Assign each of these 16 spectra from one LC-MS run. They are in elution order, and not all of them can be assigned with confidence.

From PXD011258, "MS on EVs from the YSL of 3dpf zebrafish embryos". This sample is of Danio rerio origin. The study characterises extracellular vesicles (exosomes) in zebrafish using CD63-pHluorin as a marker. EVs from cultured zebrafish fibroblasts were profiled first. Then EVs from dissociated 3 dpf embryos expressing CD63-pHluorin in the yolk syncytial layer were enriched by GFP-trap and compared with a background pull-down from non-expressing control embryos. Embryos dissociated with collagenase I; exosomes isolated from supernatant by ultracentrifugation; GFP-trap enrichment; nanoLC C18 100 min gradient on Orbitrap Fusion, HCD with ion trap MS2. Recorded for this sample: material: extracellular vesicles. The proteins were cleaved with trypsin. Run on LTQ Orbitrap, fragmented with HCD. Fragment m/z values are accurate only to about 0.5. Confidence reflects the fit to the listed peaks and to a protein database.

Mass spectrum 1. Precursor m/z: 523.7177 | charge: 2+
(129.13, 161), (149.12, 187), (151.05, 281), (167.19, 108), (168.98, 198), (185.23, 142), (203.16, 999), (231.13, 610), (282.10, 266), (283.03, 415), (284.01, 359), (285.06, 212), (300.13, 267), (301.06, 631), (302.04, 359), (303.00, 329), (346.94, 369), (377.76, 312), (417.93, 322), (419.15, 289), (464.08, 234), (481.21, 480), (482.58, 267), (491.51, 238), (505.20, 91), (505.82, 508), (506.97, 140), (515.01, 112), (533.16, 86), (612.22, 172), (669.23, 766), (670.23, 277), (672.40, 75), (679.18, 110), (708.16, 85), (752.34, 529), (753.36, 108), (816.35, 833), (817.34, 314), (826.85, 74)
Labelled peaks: 129.13 (y1-18), 203.16 (a2), 231.13 (b2), 481.21 (y4), 515.01 (precursor-18(2+)), 612.22 (y5), 669.23 (y6), 670.23 (y6 13C), 816.35 (y7), 817.34 (y7 13C)
Rank 1: TEM[Oxidation]GMGNYK - 98%

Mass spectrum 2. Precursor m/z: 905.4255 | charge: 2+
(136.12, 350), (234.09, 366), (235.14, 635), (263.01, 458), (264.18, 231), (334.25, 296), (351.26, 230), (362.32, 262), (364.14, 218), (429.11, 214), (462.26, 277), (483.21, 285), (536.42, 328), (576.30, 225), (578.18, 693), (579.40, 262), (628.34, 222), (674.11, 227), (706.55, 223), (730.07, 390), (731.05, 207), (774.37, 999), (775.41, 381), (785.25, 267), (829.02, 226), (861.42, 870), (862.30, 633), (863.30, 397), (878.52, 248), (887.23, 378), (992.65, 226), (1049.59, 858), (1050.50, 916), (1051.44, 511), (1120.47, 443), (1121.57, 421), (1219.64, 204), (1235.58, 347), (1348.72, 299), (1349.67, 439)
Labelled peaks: 136.12 (Imm-Y), 234.09 (y2), 235.14 (a2), 263.01 (b2), 334.25 (b3), 362.32 (y3), 462.26 (b4), 576.30 (b5), 578.18 (y5), 774.37 (y7), 775.41 (y7 13C), 861.42 (y8), 992.65 (y9), 1049.59 (y10), 1120.47 (y11), 1348.72 (y13)
Rank 1: VYAQNNAGMSPVSEQSK - 99%

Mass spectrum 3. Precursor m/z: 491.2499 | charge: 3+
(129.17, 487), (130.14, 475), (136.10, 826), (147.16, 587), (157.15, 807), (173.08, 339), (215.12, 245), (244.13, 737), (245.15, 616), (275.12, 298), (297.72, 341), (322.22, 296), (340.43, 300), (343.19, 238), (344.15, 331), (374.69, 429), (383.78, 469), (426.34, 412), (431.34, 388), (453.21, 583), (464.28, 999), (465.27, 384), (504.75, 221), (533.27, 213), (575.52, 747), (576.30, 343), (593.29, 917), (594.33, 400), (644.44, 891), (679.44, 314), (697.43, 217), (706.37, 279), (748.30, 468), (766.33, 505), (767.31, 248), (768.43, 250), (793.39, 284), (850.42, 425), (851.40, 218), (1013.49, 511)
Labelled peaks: 129.17 (y1-18), 136.10 (Imm-Y), 147.16 (y1), 157.15 (a2), 322.22 (b3), 340.43 (b6(2+)), 383.78 (b7(2+)), 464.28 (y4), 465.27 (y4 13C), 504.75 (b9(2+)), 533.27 (b10(2+)), 593.29 (y5), 594.33 (y5 13C), 644.44 (y11(2+)), 679.44 (b6), 706.37 (y6), 766.33 (b7), 767.31 (b7 13C), 793.39 (y7), 850.42 (y8), 851.40 (y8 13C), 1013.49 (y9)
Rank 1: ALHHYGSIEGPYK - 99%

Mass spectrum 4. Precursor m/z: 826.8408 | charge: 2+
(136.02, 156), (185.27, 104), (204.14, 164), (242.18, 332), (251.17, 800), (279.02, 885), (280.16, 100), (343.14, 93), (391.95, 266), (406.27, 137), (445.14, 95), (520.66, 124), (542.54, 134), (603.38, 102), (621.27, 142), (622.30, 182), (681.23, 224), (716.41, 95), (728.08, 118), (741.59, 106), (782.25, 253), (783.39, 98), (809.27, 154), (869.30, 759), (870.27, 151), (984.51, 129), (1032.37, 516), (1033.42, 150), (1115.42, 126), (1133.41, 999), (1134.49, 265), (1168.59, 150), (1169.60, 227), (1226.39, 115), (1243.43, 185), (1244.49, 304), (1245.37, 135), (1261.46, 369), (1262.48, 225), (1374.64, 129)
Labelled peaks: 136.02 (Imm-Y), 204.14 (y2), 251.17 (a2), 279.02 (b2), 406.27 (y4), 603.38 (b5-18), 621.27 (b5), 622.30 (y11-18(2+)), 681.23 (y6), 782.25 (y7), 783.39 (y7 13C), 869.30 (y8), 870.27 (y8 13C), 1032.37 (y9), 1033.42 (y9 13C), 1115.42 (b9-17 or y10-18), 1133.41 (y10), 1134.49 (y10 13C), 1243.43 (y11-18), 1244.49 (y11-17), 1245.37 (y11-17 13C), 1261.46 (y11), 1262.48 (y11 13C), 1374.64 (y12)
Rank 1: DYIQTYSTC[Carbamidomethyl]DSDGK - 99%

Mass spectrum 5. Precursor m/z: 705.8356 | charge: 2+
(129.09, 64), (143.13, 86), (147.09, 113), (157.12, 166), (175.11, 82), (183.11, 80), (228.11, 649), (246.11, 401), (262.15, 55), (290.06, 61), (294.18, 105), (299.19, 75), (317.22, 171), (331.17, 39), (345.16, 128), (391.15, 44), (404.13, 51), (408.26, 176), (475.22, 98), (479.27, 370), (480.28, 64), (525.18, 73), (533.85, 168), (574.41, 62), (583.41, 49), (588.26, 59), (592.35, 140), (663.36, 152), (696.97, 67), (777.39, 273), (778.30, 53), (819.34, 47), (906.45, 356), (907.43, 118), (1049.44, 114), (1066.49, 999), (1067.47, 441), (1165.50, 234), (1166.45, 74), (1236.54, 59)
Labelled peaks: 129.09 (y1-18), 147.09 (y1 or a2), 157.12 (b2-18), 175.11 (b2), 228.11 (b3-18), 246.11 (b3), 294.18 (y2), 317.22 (a4), 345.16 (b4), 391.15 (y3-17), 408.26 (y3), 479.27 (y4), 480.28 (y4 13C), 533.85 (y9(2+)), 583.41 (y10(2+)), 592.35 (y5), 663.36 (y6), 696.97 (precursor-18(2+)), 777.39 (y7), 778.30 (y7 13C), 819.34 (b8), 906.45 (y8), 907.43 (y8 13C), 1049.44 (y9-17), 1066.49 (y9), 1067.47 (y9 13C), 1165.50 (y10), 1166.45 (y10 13C)
Rank 1: SSAVC[Carbamidomethyl]ENAIANFK - 99%

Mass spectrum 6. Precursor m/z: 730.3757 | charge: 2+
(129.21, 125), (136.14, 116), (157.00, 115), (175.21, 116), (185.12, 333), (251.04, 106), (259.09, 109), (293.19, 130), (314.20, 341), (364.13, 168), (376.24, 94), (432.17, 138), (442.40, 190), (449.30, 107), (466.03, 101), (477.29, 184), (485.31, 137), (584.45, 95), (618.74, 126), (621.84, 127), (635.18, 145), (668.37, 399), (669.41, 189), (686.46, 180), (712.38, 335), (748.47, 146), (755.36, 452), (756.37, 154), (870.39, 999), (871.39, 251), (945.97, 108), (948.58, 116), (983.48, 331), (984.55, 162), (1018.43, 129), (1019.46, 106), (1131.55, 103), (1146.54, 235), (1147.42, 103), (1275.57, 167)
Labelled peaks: 136.14 (Imm-Y), 157.00 (y1-18 or a2), 175.21 (y1), 185.12 (b2), 314.20 (b3), 442.40 (y4), 449.30 (a4), 477.29 (b4), 668.37 (y6), 669.41 (y6 13C), 755.36 (y7), 756.37 (y7 13C), 870.39 (y8), 983.48 (y9), 984.55 (y9 13C), 1018.43 (b9), 1019.46 (b9 13C), 1146.54 (y10), 1147.42 (y10 13C), 1275.57 (y11)
Rank 1: LAEYLDSPEPAVR - 99%

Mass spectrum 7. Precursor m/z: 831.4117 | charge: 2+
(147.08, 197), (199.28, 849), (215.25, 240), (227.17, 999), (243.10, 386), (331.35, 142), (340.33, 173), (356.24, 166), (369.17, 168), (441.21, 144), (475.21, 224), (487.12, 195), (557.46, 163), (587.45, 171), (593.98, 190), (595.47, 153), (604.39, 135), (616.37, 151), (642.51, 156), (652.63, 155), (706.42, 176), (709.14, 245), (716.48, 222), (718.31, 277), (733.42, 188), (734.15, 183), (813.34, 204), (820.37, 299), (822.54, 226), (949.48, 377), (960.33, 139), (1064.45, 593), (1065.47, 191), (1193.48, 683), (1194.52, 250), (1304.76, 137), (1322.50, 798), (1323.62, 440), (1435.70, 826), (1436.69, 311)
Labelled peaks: 147.08 (y1), 199.28 (a2), 227.17 (b2), 243.10 (y2-17), 331.35 (y3), 340.33 (b3), 441.21 (a4), 475.21 (y5 or y9(2+)), 604.39 (y6), 718.31 (y13(2+)), 733.42 (y7), 820.37 (y8), 822.54 (precursor-18(2+)), 949.48 (y9), 1064.45 (y10), 1065.47 (y10 13C), 1193.48 (y11), 1194.52 (y11 13C), 1322.50 (y12), 1323.62 (y12 13C), 1435.70 (y13), 1436.69 (y13 13C)
Rank 1: LLLEEDESEESGAIK - 99%

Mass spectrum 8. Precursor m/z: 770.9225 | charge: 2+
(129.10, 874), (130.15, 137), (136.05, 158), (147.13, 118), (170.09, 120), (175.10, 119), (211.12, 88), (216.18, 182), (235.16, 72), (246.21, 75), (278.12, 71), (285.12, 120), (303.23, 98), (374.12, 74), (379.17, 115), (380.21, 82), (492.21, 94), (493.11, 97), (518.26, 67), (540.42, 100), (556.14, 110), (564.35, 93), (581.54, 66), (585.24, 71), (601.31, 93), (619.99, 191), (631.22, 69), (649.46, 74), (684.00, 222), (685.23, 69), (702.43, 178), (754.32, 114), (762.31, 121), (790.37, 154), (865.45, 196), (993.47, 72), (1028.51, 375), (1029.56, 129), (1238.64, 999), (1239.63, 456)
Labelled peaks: 129.10 (y1-18), 136.05 (Imm-Y), 147.13 (y1 or a2), 175.10 (b2), 246.21 (y2), 285.12 (b3-18), 303.23 (b3), 518.26 (y5), 619.99 (y11(2+)), 631.22 (y6), 684.00 (y12(2+)), 702.43 (y7), 865.45 (y8), 1028.51 (y9), 1029.56 (y9 13C), 1238.64 (y11), 1239.63 (y11 13C)
Rank 1: SSKPIYYALSNAVK - 99%

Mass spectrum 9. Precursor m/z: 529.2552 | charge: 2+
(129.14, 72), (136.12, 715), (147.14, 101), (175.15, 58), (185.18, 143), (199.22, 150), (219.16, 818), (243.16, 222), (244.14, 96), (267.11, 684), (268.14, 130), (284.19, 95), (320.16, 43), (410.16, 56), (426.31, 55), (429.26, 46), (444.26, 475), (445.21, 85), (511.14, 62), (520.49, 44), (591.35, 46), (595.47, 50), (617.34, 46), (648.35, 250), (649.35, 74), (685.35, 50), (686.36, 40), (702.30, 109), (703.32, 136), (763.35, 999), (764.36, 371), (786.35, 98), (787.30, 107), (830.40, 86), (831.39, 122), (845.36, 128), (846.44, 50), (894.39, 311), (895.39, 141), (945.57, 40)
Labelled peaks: 129.14 (y1-18), 147.14 (y1), 243.16 (y2-17), 267.11 (a2), 410.16 (b3), 426.31 (y4-18), 444.26 (y4), 445.21 (y4 13C), 591.35 (y5), 648.35 (y6), 649.35 (y6 13C), 763.35 (y7), 764.36 (y7 13C), 894.39 (y8), 895.39 (y8 13C)
Rank 1: YMDGFPSLK - 99%

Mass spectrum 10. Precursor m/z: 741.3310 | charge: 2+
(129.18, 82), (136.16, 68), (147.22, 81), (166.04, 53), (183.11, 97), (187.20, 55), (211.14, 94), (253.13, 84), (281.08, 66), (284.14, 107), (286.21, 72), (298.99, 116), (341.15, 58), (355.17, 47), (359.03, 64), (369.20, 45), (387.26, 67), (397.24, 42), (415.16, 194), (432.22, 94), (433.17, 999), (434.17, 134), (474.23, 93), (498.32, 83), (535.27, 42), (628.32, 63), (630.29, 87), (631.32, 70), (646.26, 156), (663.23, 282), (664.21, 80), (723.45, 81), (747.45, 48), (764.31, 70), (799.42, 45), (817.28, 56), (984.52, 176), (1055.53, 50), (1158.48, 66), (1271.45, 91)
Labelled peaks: none
Rank 1: none found

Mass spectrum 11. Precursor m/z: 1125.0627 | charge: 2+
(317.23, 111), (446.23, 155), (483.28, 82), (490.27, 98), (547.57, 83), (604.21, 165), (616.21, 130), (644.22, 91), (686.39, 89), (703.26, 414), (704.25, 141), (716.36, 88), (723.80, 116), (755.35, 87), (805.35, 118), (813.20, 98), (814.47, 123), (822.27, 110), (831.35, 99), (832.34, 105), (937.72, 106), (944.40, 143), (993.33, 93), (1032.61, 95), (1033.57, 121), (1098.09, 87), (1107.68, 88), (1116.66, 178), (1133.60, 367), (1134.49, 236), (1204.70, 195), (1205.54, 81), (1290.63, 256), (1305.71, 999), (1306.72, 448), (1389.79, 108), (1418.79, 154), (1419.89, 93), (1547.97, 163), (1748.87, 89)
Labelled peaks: 317.23 (y3), 446.23 (y4), 483.28 (b5-18), 686.39 (y7-17 or b7-17), 703.26 (b7), 704.25 (b7 13C), 813.20 (b8-18), 831.35 (b8), 944.40 (b9), 1032.61 (y10), 1133.60 (y11), 1134.49 (y11 13C), 1204.70 (y12), 1205.54 (y12 13C), 1290.63 (a13), 1305.71 (y13), 1306.72 (y13 13C), 1418.79 (y14), 1419.89 (y14 13C), 1748.87 (y17)
Rank 1: GINSESDQITATTEVSGIEGIK - 90%

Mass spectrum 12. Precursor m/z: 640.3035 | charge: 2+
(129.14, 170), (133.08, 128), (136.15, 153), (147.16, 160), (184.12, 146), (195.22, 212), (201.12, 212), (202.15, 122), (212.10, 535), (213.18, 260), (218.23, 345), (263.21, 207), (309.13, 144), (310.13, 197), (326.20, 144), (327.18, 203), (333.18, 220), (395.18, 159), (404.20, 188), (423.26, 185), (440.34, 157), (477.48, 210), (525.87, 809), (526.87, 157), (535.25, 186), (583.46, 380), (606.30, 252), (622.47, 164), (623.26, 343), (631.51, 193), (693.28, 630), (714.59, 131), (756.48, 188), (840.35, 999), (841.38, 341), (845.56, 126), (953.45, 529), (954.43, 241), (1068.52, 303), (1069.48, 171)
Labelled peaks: 129.14 (y1-18), 147.16 (y1), 184.12 (a2), 195.22 (b2-17), 201.12 (y2-17), 212.10 (b2), 218.23 (y2), 309.13 (b3-18), 310.13 (b3-17), 327.18 (b3), 333.18 (y3), 404.20 (y4), 423.26 (b4-17), 440.34 (b4), 477.48 (y9(2+)), 525.87 (y10-18(2+)), 535.25 (y5), 583.46 (y11(2+)), 606.30 (y6), 631.51 (precursor-18(2+)), 693.28 (y7), 840.35 (y8), 841.38 (y8 13C), 953.45 (y9), 954.43 (y9 13C), 1068.52 (y10), 1069.48 (y10 13C)
Rank 1: NPDIFSAMADAK - 99%

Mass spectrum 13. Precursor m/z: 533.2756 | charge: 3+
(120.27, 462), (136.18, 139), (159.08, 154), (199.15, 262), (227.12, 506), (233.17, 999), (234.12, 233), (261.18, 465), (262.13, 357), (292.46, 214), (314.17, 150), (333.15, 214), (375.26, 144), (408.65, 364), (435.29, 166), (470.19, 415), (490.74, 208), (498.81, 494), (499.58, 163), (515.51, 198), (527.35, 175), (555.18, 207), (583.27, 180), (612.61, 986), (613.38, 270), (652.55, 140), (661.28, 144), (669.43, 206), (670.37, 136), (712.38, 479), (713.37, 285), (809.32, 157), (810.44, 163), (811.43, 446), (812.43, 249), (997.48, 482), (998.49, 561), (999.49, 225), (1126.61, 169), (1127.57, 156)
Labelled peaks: 159.08 (Imm-W), 233.17 (a2), 261.18 (b2), 262.13 (y2), 333.15 (y3), 375.26 (b3), 408.65 (y10(3+)), 470.19 (y4), 490.74 (y8-17(2+) or y8-18(2+)), 527.35 (precursor-18(3+)), 583.27 (y5), 612.61 (y10(2+)), 669.43 (y11(2+)), 712.38 (y6 or b12(2+)), 811.43 (y7), 812.43 (y7 13C), 997.48 (y8), 1126.61 (y9)
Rank 1: LFNPEWVELHASR - 99%

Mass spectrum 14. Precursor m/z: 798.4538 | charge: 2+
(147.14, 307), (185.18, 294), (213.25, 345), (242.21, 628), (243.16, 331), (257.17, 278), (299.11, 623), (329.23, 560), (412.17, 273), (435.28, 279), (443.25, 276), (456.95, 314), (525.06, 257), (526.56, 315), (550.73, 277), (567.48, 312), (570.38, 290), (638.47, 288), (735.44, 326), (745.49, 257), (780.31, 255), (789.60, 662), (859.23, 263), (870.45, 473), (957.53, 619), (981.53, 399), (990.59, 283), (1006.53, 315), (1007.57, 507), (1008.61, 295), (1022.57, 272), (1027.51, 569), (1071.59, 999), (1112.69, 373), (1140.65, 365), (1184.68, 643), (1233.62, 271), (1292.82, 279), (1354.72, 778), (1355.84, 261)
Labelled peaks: 242.21 (b2), 299.11 (b3), 329.23 (y3), 412.17 (b4), 789.60 (precursor-18(2+)), 870.45 (y8), 957.53 (y9), 990.59 (b10-17), 1007.57 (b10), 1008.61 (b10 13C), 1071.59 (y10), 1184.68 (y11), 1354.72 (y13), 1355.84 (y13 13C)
Rank 1: LQGLLNSAPLM[Oxidation]LPGR - 99%

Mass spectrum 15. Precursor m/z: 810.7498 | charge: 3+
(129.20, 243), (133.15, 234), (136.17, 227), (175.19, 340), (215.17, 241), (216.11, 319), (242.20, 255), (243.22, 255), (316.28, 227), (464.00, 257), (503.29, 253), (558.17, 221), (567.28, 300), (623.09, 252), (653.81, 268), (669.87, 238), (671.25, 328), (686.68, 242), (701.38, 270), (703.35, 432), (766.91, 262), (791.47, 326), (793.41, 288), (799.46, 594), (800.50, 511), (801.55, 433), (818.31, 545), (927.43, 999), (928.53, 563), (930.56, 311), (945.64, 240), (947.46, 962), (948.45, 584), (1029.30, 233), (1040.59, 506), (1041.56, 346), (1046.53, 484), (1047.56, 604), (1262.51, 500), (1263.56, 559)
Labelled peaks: 175.19 (y1), 242.20 (b2), 503.29 (y4), 703.35 (y6), 799.46 (b7), 818.31 (y7), 927.43 (b8), 928.53 (b8 13C), 947.46 (y8), 948.45 (y8 13C), 1040.59 (b9), 1041.56 (b9 13C), 1046.53 (y9), 1262.51 (y11)
Rank 1: KLETDLVQIQSEVEDTVQEAR - 99%

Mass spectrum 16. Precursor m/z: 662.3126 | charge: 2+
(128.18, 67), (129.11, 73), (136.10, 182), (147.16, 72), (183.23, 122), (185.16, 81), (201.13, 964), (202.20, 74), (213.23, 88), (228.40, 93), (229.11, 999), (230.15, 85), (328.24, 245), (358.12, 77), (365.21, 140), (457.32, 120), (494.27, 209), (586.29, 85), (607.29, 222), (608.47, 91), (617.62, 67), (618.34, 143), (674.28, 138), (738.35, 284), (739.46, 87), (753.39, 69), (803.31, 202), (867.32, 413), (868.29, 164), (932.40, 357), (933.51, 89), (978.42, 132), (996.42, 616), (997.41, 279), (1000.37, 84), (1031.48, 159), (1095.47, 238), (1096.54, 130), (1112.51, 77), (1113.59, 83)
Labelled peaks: 129.11 (y1-18), 147.16 (y1), 201.13 (a2), 229.11 (b2), 328.24 (b3), 365.21 (y3), 457.32 (b4), 494.27 (y4), 586.29 (b5), 607.29 (y5), 608.47 (y5 13C), 738.35 (y6), 739.46 (y6 13C), 867.32 (y7), 868.29 (y7 13C), 978.42 (y8-18), 996.42 (y8), 997.41 (y8 13C), 1095.47 (y9), 1096.54 (y9 13C)
Rank 1: DLVEEMLEM[Oxidation]AK - 99%